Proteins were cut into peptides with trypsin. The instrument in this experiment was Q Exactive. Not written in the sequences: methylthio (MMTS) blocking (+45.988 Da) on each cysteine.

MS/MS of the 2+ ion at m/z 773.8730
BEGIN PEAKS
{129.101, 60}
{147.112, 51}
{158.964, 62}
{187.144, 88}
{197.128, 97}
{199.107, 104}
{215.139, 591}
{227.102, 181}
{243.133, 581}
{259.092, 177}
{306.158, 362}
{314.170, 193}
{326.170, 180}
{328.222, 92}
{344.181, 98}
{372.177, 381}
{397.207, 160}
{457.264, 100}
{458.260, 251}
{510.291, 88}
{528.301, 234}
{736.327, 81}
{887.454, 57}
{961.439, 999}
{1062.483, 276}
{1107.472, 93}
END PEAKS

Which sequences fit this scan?
LEEITPQSIDDMR
ID confidence: 99%

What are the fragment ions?
306.158: y2+; 736.327: y6+; 961.439: y8+; 1062.483: y9+; 243.133: b2+; 372.177: b3+; 215.139: a2+; 344.181: a3+; 199.107: internal TP; 259.092: internal EE

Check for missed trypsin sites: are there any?
It has none.

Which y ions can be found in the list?
y2, y6, y8 and y9.

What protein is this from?
PAN2-PAN3 deadenylation complex subunit PAN3 (PAN3, P36102), residues 504 to 516.

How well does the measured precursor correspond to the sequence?
Compared with the calculated m/z (773.8745), the error amounts to -2.0 ppm.